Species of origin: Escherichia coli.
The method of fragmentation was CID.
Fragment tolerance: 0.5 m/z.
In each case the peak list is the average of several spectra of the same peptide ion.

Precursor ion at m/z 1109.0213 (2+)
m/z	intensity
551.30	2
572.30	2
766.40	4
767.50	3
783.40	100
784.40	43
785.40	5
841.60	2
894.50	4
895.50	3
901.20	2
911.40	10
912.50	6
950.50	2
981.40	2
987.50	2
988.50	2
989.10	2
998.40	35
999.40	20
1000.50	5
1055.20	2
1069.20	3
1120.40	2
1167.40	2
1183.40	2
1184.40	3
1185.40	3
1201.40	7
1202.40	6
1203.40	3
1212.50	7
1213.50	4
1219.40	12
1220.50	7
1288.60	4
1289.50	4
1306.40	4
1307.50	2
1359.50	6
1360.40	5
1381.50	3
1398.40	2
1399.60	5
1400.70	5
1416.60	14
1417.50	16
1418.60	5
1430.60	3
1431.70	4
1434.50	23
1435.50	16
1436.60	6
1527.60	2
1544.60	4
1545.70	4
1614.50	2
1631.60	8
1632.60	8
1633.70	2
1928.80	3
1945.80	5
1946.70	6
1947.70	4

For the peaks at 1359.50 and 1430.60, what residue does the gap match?
Between the peaks lies a gap of 71.10, matching alanine (A), for which the residue mass is 71.04.

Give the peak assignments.
ion	m/z
y(4)	572.30
y(6) +PN	783.40
y(7) +Q	911.40
y(8) +S	998.40
y(10) +DV	1212.50
y(11) +M[+15.9949]	1359.50
y(12) +A	1430.60
y(13) +N	1544.60
y(14) +S	1631.60
b(11)	1120.40
b(12) +V	1219.40
b(13) +S	1306.40
b(14) +Q	1434.50
b(18)	1945.80
y(8)-NH3	981.40
y(13)-NH3	1527.60
b(10)-H2O	987.50
b(10)-NH3	988.50
b(12)-H2O	1201.40
b(13)-H2O	1288.60
b(14)-H2O	1416.60
b(14)-NH3	1417.50
b(18)-NH3	1928.80
y(6) iso1	784.40
y(7) iso1	912.50
y(8) iso1	999.40
y(10) iso1	1213.50
b(12) iso1	1220.50
b(13) iso1	1307.50
y(11) iso1	1360.40
b(14)-NH3 iso1	1418.60
b(14) iso1	1435.50
y(13) iso1	1545.70
y(14) iso1	1632.60
b(18) iso1	1946.70

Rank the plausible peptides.
ATQATLSNAM[+15.9949]DVSQPNNWPR
Confidence: 99%
Lower-ranked matches: none in contention

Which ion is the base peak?
The ion at m/z 783.40 is y(6), corresponding to the last 6 residues (PNNWPR), charge 1+.

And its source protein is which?
Threonine synthase (thrC, P00934), residues 292 to 311.

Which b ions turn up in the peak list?
b11, b12, b13, b14 and b18.

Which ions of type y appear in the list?
y4, y6, y7, y8, y10, y11, y12, y13 and y14.